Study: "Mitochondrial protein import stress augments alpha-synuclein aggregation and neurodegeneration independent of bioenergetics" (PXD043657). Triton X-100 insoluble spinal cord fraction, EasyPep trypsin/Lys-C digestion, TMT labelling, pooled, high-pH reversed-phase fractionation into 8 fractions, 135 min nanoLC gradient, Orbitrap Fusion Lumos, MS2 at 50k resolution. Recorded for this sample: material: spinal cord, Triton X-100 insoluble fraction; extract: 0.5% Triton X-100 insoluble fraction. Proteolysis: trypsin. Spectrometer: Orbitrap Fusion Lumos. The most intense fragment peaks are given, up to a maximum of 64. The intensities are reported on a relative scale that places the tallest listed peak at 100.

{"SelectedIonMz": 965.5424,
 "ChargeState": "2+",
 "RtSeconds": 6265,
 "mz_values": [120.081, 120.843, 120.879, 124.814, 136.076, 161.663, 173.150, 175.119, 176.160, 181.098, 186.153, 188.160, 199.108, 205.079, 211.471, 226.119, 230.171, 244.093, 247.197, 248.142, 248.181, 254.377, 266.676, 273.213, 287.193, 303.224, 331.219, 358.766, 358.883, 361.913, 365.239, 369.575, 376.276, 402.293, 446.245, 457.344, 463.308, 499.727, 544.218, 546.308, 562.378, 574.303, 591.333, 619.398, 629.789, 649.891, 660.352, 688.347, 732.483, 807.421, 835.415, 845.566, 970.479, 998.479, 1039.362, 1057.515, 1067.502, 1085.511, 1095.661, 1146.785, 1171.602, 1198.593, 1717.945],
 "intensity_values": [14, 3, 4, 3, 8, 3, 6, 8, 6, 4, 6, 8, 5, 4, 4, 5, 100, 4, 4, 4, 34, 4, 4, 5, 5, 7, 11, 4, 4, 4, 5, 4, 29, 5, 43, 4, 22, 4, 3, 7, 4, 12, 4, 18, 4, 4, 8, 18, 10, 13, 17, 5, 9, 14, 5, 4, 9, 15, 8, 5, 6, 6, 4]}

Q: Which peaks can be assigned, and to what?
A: 376.276 y1 | 463.308 y2 | 562.378 y3 | 619.398 y4 | 732.483 y5 | 845.566 y6 | 1095.661 y8 | 331.219 b1 | 446.245 b2 | 574.303 b3 | 688.347 b4 | 835.415 b5 | 998.479 b6 | 1085.511 b7 | 1198.593 b8 | 1067.502 b7-H2O | 303.224 a1 | 546.308 a3 | 660.352 a4 | 807.421 a5 | 970.479 a6 | 1057.515 a7 | 244.093 internal DQ | 120.081 Imm-F | 136.076 Imm-Y | 230.171 cleaved tag

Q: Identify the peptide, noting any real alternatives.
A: (tmt)-TDQNFYSLLGVSK(tmt) [confident, 99%]

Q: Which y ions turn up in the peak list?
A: y1, y2, y3, y4, y5, y6 and y8.

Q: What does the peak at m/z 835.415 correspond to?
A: The ion b5 gives the peak at m/z 835.415; it corresponds to the first 5 residues (TDQNF), charge 1+.

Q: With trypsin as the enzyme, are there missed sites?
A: Missed cleavages: none.

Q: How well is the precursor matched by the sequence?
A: m/z calculated: 965.5379. Resulting error: +4.6 ppm.